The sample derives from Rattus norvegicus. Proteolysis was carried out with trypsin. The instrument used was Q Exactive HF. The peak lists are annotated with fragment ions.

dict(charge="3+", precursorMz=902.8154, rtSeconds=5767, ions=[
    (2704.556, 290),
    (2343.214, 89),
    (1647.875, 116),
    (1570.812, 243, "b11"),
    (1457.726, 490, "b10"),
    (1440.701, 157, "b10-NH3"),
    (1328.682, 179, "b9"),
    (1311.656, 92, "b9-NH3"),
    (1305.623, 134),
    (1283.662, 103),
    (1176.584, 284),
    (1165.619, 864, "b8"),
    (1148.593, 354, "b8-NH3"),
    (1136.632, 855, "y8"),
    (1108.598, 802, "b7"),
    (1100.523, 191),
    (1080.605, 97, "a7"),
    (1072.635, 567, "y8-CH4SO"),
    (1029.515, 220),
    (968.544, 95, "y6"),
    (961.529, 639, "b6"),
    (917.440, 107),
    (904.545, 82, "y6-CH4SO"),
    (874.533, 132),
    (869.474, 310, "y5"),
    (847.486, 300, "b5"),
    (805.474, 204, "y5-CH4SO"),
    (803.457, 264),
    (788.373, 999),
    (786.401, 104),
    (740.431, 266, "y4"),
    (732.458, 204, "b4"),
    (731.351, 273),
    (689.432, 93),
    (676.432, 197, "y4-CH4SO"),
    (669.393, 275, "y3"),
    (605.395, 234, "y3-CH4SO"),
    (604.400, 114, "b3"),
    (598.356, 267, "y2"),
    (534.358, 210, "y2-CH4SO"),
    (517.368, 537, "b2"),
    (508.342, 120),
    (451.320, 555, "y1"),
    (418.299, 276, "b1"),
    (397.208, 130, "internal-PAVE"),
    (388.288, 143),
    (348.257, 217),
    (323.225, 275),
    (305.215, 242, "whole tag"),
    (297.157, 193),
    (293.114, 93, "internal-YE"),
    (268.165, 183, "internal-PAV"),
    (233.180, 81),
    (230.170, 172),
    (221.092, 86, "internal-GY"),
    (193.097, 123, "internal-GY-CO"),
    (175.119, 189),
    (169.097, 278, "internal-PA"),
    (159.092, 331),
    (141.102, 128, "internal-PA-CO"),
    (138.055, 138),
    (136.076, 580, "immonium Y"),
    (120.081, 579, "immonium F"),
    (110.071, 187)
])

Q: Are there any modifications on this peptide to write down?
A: Yes, it carries a TMTpro tag on the N-terminus, oxidation on M18 and a TMTpro tag on K19.

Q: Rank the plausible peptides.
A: (+304.21)-LVSQDNFGYELPAVEAAM(+15.99)K(+304.21)
Match confidence: 99%
Runners-up: -